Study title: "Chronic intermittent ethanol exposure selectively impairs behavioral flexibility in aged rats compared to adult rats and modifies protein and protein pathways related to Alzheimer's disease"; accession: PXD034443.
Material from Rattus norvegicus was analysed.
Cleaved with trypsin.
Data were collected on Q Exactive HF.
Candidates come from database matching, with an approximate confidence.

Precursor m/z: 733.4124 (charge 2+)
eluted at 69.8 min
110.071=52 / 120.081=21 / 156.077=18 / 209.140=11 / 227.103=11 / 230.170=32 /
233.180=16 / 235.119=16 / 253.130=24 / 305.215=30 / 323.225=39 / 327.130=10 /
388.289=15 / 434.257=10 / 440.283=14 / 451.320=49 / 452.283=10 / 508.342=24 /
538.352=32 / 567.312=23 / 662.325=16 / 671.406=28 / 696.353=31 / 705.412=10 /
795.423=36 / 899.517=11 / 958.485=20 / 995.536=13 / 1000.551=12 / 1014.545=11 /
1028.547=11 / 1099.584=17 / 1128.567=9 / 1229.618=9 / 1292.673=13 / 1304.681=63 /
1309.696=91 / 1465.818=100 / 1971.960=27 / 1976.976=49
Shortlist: {"[TMTpro]-FDEVYGK[TMTpro]": 0.99}
Error: -0.5 ppm; Share of listed intensity explained: 38%; Bonds covered: 6 of 6; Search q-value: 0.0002
Explained peaks:
- parent, 1465.818
- y1, 451.320
- b4, 795.423
- b3, 696.353
- cleaved tag, 305.215
- y3, 671.406
- y2, 508.342
- b2, 567.312
- immonium F, 120.081
- b5, 958.485
- y5, 899.517
- y6, 1014.545
- b1, 452.283